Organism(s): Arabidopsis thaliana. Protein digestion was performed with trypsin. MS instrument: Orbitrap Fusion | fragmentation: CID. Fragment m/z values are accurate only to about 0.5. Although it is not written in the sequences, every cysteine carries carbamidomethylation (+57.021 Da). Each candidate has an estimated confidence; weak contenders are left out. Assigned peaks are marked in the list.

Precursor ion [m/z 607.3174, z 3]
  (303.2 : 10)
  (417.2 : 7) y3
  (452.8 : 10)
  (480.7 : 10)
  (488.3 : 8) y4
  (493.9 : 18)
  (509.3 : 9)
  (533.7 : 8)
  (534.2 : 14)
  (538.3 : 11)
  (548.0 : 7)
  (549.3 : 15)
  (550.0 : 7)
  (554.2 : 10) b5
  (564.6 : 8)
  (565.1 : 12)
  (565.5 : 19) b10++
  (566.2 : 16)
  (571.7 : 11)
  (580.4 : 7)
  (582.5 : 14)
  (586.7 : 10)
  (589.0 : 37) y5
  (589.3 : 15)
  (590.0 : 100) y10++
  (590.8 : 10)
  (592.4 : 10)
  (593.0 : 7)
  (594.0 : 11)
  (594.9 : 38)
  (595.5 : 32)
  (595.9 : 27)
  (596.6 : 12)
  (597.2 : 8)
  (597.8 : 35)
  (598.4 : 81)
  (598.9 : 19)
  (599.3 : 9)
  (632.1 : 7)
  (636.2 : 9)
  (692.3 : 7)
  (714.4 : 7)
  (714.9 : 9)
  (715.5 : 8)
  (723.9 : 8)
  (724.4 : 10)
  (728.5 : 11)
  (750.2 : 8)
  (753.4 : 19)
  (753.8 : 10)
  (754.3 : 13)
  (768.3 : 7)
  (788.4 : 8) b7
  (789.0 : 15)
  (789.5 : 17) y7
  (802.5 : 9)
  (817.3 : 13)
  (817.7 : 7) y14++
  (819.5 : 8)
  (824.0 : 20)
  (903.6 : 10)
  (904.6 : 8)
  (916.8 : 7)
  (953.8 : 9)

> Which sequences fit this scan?
GKDRPSM[Oxidation]DKVTTALER
Estimated confidence: very strong, 99%
Next best: none found

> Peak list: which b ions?
b5, b7 and b10.

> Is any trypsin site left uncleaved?
Uncut after K2 and K9; total 2.

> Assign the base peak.
Assignment for m/z 590.0: y10++, i.e. the last 10 residues (MDKVTTALER), charge 2+.

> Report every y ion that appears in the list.
y3, y4, y5, y7, y10 and y14.